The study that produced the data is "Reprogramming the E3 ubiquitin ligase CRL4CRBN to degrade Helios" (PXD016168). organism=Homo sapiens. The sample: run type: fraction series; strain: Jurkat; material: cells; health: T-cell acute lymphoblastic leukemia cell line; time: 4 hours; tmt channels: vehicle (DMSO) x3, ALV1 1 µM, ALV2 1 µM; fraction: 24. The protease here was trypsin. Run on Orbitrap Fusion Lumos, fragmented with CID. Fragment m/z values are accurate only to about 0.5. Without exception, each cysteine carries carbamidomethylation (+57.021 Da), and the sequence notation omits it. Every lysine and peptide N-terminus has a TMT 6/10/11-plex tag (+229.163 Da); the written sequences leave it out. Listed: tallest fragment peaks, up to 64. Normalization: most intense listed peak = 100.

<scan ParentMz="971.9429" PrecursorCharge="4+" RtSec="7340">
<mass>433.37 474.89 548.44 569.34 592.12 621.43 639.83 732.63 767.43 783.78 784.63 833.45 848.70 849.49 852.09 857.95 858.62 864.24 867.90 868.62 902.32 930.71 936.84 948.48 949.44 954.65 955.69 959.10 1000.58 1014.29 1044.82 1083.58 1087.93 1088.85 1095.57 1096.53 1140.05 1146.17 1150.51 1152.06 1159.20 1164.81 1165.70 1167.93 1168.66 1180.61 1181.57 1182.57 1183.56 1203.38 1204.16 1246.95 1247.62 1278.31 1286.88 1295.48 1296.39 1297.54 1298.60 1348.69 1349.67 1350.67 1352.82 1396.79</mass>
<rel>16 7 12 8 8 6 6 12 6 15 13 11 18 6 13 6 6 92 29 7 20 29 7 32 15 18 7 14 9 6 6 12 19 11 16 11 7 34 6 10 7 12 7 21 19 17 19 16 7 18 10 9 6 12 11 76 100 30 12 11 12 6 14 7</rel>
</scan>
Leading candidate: SGNDTEDFSNPSACSDIYGESISSHFTESTGK (confidence 0.90)
Mods: only the fixed ones; Formula: C157[13C]8H248N40[15N]2O64S; Precursor mass error: +1.4 ppm; Cleavages seen: 11 of 31; Species: Homo sapiens; Measured neutral mass: 3883.742 Da; Residues the ladder does not order: S1-E6, S9-N10, S15-Y18, G19-E28, S29-T30, G31-K32
What each peak is:
y2	433.37
b8++	548.44
y4	621.43
b6	833.45
y14++	848.70
y22+++	864.24
b7	948.48
b7 M+1	949.44
y18++	1087.93
b8	1095.57
b8 M+1	1096.53
y19++	1167.93
y20++	1203.38
y21++	1246.95
y22++	1295.48